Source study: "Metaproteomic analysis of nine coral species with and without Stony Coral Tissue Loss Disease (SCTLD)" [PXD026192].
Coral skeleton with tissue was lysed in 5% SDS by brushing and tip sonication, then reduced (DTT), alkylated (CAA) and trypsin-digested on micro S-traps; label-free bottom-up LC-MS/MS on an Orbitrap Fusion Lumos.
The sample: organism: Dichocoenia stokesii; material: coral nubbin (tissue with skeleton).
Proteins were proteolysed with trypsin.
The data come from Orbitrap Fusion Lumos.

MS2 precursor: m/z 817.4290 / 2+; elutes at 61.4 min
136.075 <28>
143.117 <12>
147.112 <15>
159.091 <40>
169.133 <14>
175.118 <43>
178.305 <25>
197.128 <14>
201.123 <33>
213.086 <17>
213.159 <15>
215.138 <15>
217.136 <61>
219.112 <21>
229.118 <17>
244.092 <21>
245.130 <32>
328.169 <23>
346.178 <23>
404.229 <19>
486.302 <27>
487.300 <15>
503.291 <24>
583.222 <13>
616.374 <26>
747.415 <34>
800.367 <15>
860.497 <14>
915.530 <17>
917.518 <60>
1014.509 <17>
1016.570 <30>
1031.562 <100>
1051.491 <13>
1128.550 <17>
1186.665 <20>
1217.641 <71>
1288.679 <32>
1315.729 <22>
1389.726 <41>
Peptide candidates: {"MITAWNGLMISGLAR": "very strong"}
Modified residues: none | Chemical formula: C72H120N20O19S2 | Bond coverage: 10 of 14 | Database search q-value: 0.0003
Ions assigned:
mz,ion
159.091,Imm-W
175.118,y1
197.128,internal IT-H2O
201.123,internal IS
215.138,internal IT
217.136,a2
245.130,b2
328.169,b3-H2O
346.178,b3
503.291,y5
616.374,y6
747.415,y7
860.497,y8
917.518,y9
1031.562,y10
1217.641,y11
1288.679,y12
1389.726,y13